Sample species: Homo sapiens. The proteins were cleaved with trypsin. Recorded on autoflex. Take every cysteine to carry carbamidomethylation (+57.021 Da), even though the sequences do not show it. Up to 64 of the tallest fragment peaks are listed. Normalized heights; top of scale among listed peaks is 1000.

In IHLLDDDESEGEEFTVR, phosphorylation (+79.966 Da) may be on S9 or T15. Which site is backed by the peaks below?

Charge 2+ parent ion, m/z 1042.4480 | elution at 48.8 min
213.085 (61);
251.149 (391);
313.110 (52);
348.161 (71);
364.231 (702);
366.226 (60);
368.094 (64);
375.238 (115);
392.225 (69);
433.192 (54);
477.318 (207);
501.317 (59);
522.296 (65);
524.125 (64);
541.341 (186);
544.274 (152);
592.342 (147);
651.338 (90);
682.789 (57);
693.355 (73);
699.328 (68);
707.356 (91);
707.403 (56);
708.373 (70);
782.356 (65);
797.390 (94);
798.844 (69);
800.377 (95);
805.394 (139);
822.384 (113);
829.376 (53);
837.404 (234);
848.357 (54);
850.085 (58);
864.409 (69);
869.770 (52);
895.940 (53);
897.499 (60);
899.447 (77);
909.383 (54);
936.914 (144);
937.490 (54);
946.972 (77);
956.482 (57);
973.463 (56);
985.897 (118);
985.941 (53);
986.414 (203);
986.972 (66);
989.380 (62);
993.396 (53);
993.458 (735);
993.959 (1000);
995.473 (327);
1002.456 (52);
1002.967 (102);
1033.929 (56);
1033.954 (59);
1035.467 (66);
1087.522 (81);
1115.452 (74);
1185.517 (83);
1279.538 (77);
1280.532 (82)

The fragment evidence, y3 at 375.238, y5 at 651.338 and y7 at 837.404, agrees with S9 but not with T15. The location is S9: IHLLDDDES[+79.9663]EGEEFTVR.

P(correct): 99%
Peak labels: y3 = 375.238; y4 = 522.296; y5 = 651.338; y7 = 837.404; y16(2+) = 985.897; b2 = 251.149; b3 = 364.231; b4 = 477.318; b5 = 592.342; b6 = 707.356; b7 = 822.384; y9-H3PO4 = 1035.467; y9-H2O = 1115.452; y11-H3PO4 = 1279.538; y16-H3PO4(2+) = 936.914; prec-H3PO4(2+) = 993.458; prec-NH3(2+) = 1033.929; prec-H3PO4(2+) iso1 = 993.959; y11-H3PO4 iso1 = 1280.532